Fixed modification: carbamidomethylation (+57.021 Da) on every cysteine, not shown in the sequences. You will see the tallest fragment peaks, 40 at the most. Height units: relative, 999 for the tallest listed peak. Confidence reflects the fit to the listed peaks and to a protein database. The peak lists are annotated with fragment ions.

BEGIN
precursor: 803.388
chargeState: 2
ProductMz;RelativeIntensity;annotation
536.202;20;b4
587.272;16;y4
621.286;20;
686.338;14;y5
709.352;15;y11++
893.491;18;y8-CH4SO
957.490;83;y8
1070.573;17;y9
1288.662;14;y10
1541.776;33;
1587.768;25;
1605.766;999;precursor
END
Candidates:
1. TSEW[Dioxidation]IGTLVM[Oxidation]QHR: 40%
2. something unlisted: 60%
Neutral mass: 1604.761 Da

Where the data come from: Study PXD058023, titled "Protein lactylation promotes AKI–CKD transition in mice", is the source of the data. Species sampled: Mus musculus. Proteolytic enzyme: trypsin. Instrument | timsTOF Pro. The peak lists were processed by MaxQuant, which moves fragments of known charge to their 1+ m/z.